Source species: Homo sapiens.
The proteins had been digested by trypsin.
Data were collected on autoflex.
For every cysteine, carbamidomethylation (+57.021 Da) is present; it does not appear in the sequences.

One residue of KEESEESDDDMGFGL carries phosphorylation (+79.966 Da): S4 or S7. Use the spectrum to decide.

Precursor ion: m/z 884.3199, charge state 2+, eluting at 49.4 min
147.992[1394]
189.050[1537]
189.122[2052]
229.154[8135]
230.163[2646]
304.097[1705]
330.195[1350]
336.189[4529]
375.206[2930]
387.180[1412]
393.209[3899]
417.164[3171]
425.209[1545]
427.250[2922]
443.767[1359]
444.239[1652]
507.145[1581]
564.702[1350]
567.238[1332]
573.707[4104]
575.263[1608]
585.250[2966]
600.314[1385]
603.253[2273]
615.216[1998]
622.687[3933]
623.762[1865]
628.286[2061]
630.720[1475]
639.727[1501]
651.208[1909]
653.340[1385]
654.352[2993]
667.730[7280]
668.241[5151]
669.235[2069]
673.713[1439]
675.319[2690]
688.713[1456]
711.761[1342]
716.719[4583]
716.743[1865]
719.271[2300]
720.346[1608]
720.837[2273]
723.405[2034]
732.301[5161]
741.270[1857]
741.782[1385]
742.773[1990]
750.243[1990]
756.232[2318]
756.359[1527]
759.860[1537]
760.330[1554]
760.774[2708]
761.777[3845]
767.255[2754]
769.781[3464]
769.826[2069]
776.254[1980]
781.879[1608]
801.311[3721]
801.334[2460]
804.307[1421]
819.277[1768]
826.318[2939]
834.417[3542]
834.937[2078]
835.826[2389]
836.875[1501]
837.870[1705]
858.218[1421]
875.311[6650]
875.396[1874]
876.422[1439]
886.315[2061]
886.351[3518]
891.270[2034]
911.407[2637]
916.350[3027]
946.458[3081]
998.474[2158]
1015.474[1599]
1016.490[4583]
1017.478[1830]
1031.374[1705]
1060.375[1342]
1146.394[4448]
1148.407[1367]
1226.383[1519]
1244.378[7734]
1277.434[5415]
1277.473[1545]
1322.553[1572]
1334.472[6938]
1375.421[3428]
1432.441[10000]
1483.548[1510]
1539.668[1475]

Fits S7, not S4: b5 at 603.253 and b6 at 732.301. Localized to S7: KEESEES(+79.97)DDDMGFGL.

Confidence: 98%
Fragment ions: 189.122 [y2], 336.189 [y3], 387.180 [b3], 393.209 [y4], 573.707 [b10-H3PO4++], 575.263 [a5], 585.250 [b5-H2O], 603.253 [b5], 622.687 [b10++], 667.730 [b12-H3PO4++], 716.719 [b12++], 732.301 [b6], 741.270 [b13-H3PO4++], 769.781 [b14-H3PO4++], 801.334 [b7-H3PO4], 875.311 [p-H2O++], 916.350 [b8-H3PO4], 1031.374 [b9-H3PO4], 1146.394 [b10-H3PO4], 1226.383 [b10-H2O], 1244.378 [b10], 1277.434 [b11-H3PO4], 1334.472 [b12-H3PO4], 1375.421 [b11], 1432.441 [b12]